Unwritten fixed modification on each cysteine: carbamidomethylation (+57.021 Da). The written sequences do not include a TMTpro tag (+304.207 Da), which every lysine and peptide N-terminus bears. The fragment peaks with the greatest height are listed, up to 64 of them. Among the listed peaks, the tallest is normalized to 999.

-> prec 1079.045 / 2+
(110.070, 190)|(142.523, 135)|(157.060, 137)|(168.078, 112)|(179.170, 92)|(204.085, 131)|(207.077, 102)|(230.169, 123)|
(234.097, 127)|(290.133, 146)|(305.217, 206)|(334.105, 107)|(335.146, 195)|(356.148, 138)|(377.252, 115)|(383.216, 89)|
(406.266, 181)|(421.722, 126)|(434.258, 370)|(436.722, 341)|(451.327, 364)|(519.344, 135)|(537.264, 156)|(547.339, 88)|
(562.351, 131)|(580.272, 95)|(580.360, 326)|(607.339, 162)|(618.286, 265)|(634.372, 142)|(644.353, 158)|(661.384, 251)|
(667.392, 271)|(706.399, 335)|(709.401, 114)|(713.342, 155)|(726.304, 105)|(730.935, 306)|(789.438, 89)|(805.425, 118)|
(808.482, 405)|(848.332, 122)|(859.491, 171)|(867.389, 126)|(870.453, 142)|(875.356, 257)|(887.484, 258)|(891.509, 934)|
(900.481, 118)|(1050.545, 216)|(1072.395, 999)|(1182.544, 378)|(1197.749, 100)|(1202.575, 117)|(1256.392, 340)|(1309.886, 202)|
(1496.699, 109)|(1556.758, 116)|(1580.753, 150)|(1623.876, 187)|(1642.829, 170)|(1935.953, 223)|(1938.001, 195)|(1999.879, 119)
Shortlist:
* ELNPEEGEM[Oxidation]VEEK, probability 99%
Elemental formula: C79[13C]14H151N17[15N]4O34S; Monoisotopic mass: 2156.0804 Da; Cleavages seen: 9 of 12; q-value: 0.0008; Taxon: Homo sapiens
Matched peaks:
| m/z | ion |
|---|---|
| 334.105 | int(GEM[Oxidation]) |
| 406.266 | a1 |
| 434.258 | b1 |
| 451.327 | y1 |
| 519.344 | a2 |
| 547.339 | b2 |
| 562.351 | y2-H2O |
| 580.360 | y2 |
| 644.353 | b3-NH3 |
| 661.384 | b3 |
| 709.401 | y3 |
| 808.482 | y4 |
| 870.453 | b5-NH3 |
| 887.484 | b5 |
| 891.509 | y5-CH4SO |
| 1202.575 | b8 |
| 1496.699 | y10 |

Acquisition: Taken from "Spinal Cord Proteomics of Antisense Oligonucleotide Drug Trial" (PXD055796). organism=Homo sapiens. Conditions of this sample: run type: fraction series; material: spinal cord tissue; extract: high-pH reversed-phase peptide fraction; fraction: 24. The proteins underwent trypsin digestion. Data were collected with HCD fragmentation on Orbitrap Astral.